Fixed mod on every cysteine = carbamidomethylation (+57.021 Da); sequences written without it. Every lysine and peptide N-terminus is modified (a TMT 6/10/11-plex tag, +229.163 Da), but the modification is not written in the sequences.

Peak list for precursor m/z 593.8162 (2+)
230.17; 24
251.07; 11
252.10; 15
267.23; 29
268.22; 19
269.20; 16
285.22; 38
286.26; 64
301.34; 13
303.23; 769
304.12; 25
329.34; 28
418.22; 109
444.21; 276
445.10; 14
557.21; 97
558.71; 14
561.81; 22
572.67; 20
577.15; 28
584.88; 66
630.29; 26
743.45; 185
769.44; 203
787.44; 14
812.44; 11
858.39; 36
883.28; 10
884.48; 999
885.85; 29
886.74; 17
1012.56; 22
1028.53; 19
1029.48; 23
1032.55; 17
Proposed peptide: VDLPDDQR, almost certain
Molecular formula: C47[13C]4H84N13[15N]O18
Error: -1.2 ppm
Cleavages seen: 7 of 7
From protein: Ras-related protein Rab-7A (PAPYR_280, A0ABQ8UVA7)
Species: Paratrimastix pyriformis
Order not shown by the fragments: none
Fragment assignments: 303.23 y(2) | 418.22 y(3) | 267.23 y(4)^2 | 630.29 y(5) | 743.45 y(6) | 858.39 y(7) | 329.34 b(1) | 444.21 b(2) | 557.21 b(3) | 769.44 b(5) | 884.48 b(6) | 1012.56 b(7) | 285.22 y(2)-H2O | 286.26 y(2)-NH3 | 584.88 p-H2O^2 | 445.10 b(2) M+1

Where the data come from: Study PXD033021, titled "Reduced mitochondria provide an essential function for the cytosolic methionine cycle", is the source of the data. Biological source: Paratrimastix pyriformis. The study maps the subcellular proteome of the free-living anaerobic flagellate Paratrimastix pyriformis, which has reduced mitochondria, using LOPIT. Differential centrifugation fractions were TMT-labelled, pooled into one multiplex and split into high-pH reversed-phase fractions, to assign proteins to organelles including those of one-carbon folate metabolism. The sample: material: cells; tmt channels: differential centrifugation subcellular fractions (LOPIT). Digestion enzyme: trypsin. Acquired on Orbitrap Fusion with CID. Fragments were measured at unit resolution, so match them within 0.5 m/z.